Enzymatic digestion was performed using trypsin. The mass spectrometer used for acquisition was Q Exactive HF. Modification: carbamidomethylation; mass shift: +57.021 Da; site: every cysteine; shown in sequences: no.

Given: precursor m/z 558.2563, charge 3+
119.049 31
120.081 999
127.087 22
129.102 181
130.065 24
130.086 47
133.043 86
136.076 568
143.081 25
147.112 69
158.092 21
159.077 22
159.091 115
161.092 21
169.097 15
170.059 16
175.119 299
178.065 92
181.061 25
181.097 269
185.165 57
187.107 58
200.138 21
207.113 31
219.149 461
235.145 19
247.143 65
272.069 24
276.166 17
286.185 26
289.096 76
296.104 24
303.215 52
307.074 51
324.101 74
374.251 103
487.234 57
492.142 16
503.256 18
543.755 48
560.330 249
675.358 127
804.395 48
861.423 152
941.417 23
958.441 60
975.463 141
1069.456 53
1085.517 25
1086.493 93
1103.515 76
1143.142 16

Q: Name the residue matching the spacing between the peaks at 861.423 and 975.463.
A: A residue mass of 114.043, that of asparagine (N), matches the observed gap of 114.040.

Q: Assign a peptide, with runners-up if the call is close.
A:
#1 FVYCQNGEDWAKR	0.99

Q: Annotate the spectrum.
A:
m/z 175.119: y1
m/z 303.215: y2
m/z 374.251: y3
m/z 560.330: y4
m/z 675.358: y5
m/z 804.395: y6
m/z 861.423: y7
m/z 975.463: y8
m/z 1103.515: y9
m/z 247.143: b2
m/z 158.092: y1-NH3
m/z 286.185: y2-NH3
m/z 958.441: y8-NH3
m/z 1085.517: y9-H2O
m/z 1086.493: y9-NH3
m/z 543.755: y9-NH3(2+)
m/z 219.149: a2
m/z 200.138: internal AK
m/z 289.096: internal CQ
m/z 296.104: internal YC-CO
m/z 324.101: internal YC
m/z 120.081: imm F
m/z 133.043: imm C(cam)
m/z 136.076: imm Y
m/z 159.091: imm W

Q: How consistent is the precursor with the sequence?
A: Taking 558.2561 as the calculated m/z, the error equals +0.4 ppm.

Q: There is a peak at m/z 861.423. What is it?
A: Peak at m/z 861.423, assigned y7: the last 7 residues (GEDWAKR), charge 1+.

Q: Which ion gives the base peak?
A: It is imm F at m/z 120.081: the immonium ion of phenylalanine.

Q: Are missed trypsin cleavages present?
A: Total missed: 1 (after K12).